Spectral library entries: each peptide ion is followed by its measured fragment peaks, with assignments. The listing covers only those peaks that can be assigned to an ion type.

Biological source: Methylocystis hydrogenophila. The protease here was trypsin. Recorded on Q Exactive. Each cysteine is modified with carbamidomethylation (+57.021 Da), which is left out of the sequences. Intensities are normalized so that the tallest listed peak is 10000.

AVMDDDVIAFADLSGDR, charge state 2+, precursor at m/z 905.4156
951.454	10000 [y9]
1064.537	8737 [y10]
880.415	5527 [y8]
733.348	3070 [y7]
547.284	2545 [y5]
1508.692	2480 [y14]
143.118	2326 [a2]
171.113	2239 [b2]
477.128	2234 [int(MDDD)]
647.232	2074 [b6]
175.119	1975 [y1]
1163.606	1857 [y11]
662.310	1605 [y6]
1278.635	1382 [y12]
1393.661	1242 [y13]
1639.726	1240 [y15]
445.155	1033 [int(DDDV)]
362.102	866 [int(MDD)]
434.199	806 [y4]
746.295	803 [b7]
346.088	748 [int(DDD)]
347.166	617 [y3]
629.229	597 [b6-H2O]
417.176	531 [b4]
Estimated confidence: 99%

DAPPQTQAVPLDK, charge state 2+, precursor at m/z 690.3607
597.330	10000 [y11 2+]
472.278	2495 [y4]
1096.600	1046 [y10]
262.140	795 [y2]
548.803	777 [y10 2+]
147.113	688 [y1]
129.102	583 [y1-H2O]
326.171	409 [int(PLD)]
159.076	408 [a2]
623.313	325 [int(PPQTQA)]
323.172	323 [int(PPQ)]
588.322	320 [y11-H2O 2+]
130.087	297 [y1-NH3]
226.119	260 [int(PQ)]
187.072	243 [b2]
284.124	203 [b3]
169.097	196 [int(AP)]
552.276	184 [int(PPQTQ)]
571.344	178 [y5]
1193.651	175 [y11]
642.381	171 [y6]
999.547	161 [y9]
195.113	152 [int(PP)]
908.451	151 [b9]
424.217	145 [int(PPQT)]
141.102	142 [int(AP-CO)]
375.223	138 [y3]
1118.583	134 [b11]
526.262	129 [int(PQTQA)]
244.130	126 [y2-H2O]
770.438	119 [y7]
Estimated confidence: 99%

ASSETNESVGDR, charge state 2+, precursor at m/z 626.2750
877.403	10000 [y8]
776.347	7651 [y7]
533.270	6812 [y5]
347.168	5415 [y3]
538.236	4978 [y10-H2O 2+]
228.098	4795 [b3-H2O]
662.309	4231 [y6]
159.076	3984 [b2]
1093.472	3962 [y10]
1006.439	3928 [y9]
131.082	3577 [a2]
217.082	3445 [int(SE)]
175.119	3357 [y1]
446.238	1592 [y4]
617.754	1107 [parent-NH3 2+]
199.071	1051 [int(SE-H2O)]
357.140	964 [b4-H2O]
Estimated confidence: 99%

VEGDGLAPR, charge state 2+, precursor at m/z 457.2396
72.081	10000 [Imm-V]
685.362	6743 [y7]
201.123	6294 [a2]
229.118	3264 [b2]
513.314	2944 [y5]
814.404	2112 [y8]
343.208	1593 [y3]
86.097	1417 [Imm-L/I]
102.055	1173 [Imm-E]
272.172	990 [y2]
70.066	876 [Imm-P]
255.145	868 [y2-NH3]
175.119	767 [y1]
628.342	533 [y6]
84.045	477 [Imm-E-H2O]
286.139	357 [b3]
159.077	307 [int(EG-CO)]
187.071	225 [int(EG)]
326.183	193 [y3-NH3]
169.060	187 [int(EG-H2O)]
112.087	186 [Imm-R-NH3]
667.354	113 [y7-H2O]
Estimated confidence: 99%